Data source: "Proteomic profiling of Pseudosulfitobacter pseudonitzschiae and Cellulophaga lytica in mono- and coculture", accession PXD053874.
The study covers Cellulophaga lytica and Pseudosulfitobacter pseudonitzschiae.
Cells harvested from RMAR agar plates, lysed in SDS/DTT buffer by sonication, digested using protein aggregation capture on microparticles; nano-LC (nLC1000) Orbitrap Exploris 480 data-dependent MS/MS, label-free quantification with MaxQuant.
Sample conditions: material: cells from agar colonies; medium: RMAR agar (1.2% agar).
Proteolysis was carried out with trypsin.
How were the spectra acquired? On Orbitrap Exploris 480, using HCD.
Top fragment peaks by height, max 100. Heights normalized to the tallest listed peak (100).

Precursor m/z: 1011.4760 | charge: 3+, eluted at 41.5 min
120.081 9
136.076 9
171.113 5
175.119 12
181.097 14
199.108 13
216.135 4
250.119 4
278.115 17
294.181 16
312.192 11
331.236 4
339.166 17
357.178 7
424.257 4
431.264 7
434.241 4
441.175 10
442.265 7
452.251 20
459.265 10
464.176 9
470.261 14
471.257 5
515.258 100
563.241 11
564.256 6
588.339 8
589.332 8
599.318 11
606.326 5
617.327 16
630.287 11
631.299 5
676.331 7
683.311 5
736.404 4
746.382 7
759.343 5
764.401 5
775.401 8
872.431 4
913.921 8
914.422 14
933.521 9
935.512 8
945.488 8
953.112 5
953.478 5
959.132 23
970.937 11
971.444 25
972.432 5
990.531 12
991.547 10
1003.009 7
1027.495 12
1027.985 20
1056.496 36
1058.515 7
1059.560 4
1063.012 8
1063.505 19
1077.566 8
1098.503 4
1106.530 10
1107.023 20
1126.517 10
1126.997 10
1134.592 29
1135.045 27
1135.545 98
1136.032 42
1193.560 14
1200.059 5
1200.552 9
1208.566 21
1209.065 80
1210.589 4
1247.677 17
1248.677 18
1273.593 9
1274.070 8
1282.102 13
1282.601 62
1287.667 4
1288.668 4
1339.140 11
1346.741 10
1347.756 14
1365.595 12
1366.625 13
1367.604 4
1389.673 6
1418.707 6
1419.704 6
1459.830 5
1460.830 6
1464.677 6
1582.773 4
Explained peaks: imm F (120.081), y1 (175.119), int PTL-H2O (294.181), int PTL (312.192), b4-H2O (339.166), b4 (357.178), a5 (442.265), b5-H2O (452.251), int PTLF (459.265), b5 (470.261), y4 (515.258), a6 (589.332), b6-H2O (599.318), b6 (617.327), y5 (630.287), y12²⁺ (683.311), a7 (736.404), b7-H2O (746.382), b7 (764.401), y17²⁺ (913.921), y17²⁺+i (914.422), y18²⁺ (970.937), y18²⁺+i (971.444), y19²⁺ (1027.495), y9 (1056.496), y20²⁺ (1063.012), y20²⁺+i (1063.505), y21²⁺ (1106.530), y21²⁺+i (1107.023), y22-NH3²⁺ (1126.517), y22²⁺ (1135.045), y10 (1193.560), y23-NH3²⁺ (1200.059), y23-NH3²⁺+i (1200.552), y23²⁺ (1208.566), y24-NH3²⁺ (1273.593), y24²⁺ (1282.102), y12 (1365.595), y13 (1464.677)
ID: ASPTLFFGSALNGSAFVGDHPSLEDPNER
Estimated probability: 90%
Other candidates: none
Precursor mass error: -8.2 ppm; Intensity explained: 43%; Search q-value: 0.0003; Source protein: Secretion system C-terminal sorting domain-containing protein (Celly_1734, F0RBD6); Position in protein: 375-403; Neutral mass: 3031.406 Da